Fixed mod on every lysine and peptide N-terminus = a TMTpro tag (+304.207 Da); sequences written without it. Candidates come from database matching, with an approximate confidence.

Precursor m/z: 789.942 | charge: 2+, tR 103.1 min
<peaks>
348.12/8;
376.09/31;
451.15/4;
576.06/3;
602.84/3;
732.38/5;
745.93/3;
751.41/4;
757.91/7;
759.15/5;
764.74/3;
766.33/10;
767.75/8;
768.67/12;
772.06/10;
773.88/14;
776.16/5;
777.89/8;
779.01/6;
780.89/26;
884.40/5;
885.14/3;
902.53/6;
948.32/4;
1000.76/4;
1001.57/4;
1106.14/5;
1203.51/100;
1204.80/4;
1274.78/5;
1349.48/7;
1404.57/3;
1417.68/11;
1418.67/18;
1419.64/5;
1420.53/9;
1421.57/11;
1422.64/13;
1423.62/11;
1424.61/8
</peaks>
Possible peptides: {"APSATASLNSVTR": "firm, 99%"}
Mods: only the fixed ones | Calculated monoisotopic mass: 1577.8698 Da | Share of listed intensity explained: 45% | Cleavages seen: 6 of 12 | Species: Mus musculus | Neutral mass: 1577.869 Da | Order not shown by the fragments: P2-A4, S7-L8, N9-T12
Fragment annotation:
a1: 348.12
b1: 376.09
y5: 576.06
b5: 732.38
y7: 776.16
precursor-H2O++: 780.89
y9: 948.32
y12: 1203.51
b12: 1404.57

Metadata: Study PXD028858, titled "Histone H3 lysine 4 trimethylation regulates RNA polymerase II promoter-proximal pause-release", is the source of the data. Source species: Mus musculus. The study asks how acute loss of H3K4me3, induced by auxin-triggered degradation of the SET1/COMPASS subunit DPY30 in mouse embryonic stem cells, affects RNA polymerase II transcription. In this dataset the RNA polymerase II interactome is compared between DMSO-treated (0 h) and auxin-treated (8 h) DPY30-mAID cells, using RNA polymerase II and IgG immunoprecipitations quantified together by TMTpro multiplexing. The sample: strain: E14 embryonic stem cells, DPY30-mAID; material: cells; extract: immunoprecipitate; mixed conditions: vehicle (DMSO) 0 h and auxin 8 h; anti-RNA polymerase II and IgG control pull-downs. Proteins were proteolysed with trypsin. MS instrument: Orbitrap Fusion Lumos | fragmentation: CID. Fragments were measured at unit resolution, so match them within 0.5 m/z.